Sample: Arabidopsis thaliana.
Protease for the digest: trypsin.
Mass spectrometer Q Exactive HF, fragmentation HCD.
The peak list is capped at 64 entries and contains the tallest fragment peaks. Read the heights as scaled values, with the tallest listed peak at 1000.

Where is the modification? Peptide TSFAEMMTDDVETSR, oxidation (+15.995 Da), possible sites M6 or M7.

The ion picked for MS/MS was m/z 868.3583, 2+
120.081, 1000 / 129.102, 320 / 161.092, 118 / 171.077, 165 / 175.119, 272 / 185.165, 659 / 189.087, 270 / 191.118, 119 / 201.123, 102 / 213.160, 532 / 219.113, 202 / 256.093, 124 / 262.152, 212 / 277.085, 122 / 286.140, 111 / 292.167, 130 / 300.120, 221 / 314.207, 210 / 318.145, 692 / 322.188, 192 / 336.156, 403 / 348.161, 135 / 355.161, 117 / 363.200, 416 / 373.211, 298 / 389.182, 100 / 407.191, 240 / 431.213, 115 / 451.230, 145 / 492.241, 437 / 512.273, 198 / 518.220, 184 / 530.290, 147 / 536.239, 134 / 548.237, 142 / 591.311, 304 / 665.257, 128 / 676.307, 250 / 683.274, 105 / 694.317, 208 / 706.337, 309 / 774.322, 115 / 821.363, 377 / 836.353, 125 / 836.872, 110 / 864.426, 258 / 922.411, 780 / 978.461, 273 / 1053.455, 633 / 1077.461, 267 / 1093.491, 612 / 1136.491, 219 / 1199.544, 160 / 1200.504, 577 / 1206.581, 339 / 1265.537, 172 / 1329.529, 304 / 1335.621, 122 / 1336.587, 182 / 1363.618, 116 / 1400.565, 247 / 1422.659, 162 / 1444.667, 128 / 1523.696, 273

The evidence from b6 at 683.274 and y9 at 1053.455 fits M6 and not M7. It sits on M6: TSFAEM(+15.99)MTDDVETSR.

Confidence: 0.99
Assigned peaks: 175.119 y1, 262.152 y2, 363.200 y3, 492.241 y4, 591.311 y5, 706.337 y6, 821.363 y7, 922.411 y8, 1053.455 y9, 1329.529 y11, 1400.565 y12, 774.322 y13++, 189.087 b2, 336.156 b3, 407.191 b4, 536.239 b5, 683.274 b6, 1136.491 y10-CH4SO, 1265.537 y11-CH4SO, 171.077 b2-H2O, 318.145 b3-H2O, 389.182 b4-H2O, 518.220 b5-H2O, 161.092 a2, 191.118 internal FA-CO, 219.113 internal FA, 277.085 internal EM(+15.99), 120.081 imm(F)
Probable co-eluting peptide: IVTSEIDNGLNEEFR, charge 2, m/z 868.43; its peaks: 213.160 b2, 314.207 b3, 322.188 y2, 451.230 y3, 694.317 y5, 864.426 y7, 978.461 y8, 1093.491 y9, 1206.581 y10, 1335.621 y11, 1422.659 y12, 1523.696 y13